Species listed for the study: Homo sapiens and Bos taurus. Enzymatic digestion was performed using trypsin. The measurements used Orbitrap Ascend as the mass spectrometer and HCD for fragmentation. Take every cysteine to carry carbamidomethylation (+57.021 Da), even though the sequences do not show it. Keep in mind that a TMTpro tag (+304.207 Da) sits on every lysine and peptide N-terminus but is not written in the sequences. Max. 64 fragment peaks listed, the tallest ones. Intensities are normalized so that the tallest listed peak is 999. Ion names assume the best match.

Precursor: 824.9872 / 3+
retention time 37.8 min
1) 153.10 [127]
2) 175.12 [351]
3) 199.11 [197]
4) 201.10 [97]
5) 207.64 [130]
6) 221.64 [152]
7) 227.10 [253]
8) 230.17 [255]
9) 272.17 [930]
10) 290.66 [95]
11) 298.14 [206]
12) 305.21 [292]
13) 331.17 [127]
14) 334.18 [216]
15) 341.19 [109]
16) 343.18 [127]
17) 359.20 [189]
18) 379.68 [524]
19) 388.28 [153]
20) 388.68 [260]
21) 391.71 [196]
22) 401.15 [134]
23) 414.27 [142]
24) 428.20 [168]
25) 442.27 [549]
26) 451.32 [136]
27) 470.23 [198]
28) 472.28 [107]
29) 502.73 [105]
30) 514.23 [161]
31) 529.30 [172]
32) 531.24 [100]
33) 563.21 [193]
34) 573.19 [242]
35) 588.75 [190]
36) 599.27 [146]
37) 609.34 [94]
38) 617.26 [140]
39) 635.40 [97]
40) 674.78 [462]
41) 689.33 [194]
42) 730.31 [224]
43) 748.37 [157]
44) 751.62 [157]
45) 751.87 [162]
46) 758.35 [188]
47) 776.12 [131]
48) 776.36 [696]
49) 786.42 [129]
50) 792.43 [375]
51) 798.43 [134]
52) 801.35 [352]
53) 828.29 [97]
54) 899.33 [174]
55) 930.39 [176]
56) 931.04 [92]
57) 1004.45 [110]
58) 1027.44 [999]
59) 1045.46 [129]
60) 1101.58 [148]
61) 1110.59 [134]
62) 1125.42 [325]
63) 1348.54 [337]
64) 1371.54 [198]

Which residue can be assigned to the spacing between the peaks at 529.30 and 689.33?
Gap of 160.03 observed, consistent with residue mass 160.03 for cysteine (C) with carbamidomethylation.

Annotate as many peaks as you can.
175.12 → y1
199.11 → PE-CO internal
221.64 → b1²⁺
227.10 → PE internal
272.17 → y2
298.14 → PEA internal
305.21 → tag ion
341.19 → y3-H3PO4
379.68 → b4-H2O²⁺
388.68 → b4²⁺
401.15 → PMGD internal
414.27 → a1
428.20 → b5-H2O²⁺
442.27 → b1
470.23 → y4-H3PO4
502.73 → b6²⁺
514.23 → y9-H3PO4²⁺
529.30 → b2
531.24 → b7²⁺
563.21 → y9²⁺
573.19 → PMGDGD internal
588.75 → b8²⁺
599.27 → y5-H3PO4
617.26 → b9²⁺
674.78 → b10²⁺
689.33 → b3
730.31 → y6-H3PO4
748.37 → a4
758.35 → b4-H2O
776.36 → b4
801.35 → y7-H3PO4
828.29 → y6
899.33 → y7
930.39 → y8-H3PO4
1004.45 → b6
1027.44 → y9-H3PO4
1125.42 → y9
1348.54 → b10
1371.54 → y13-H3PO4

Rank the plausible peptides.
HSCSPMGDGDPEAMEES(ph)PR
Reliability: 0.99

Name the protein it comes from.
Ubiquitin carboxyl-terminal hydrolase 36 (USP36, Q9P275, Homo sapiens), residues 936 to 954.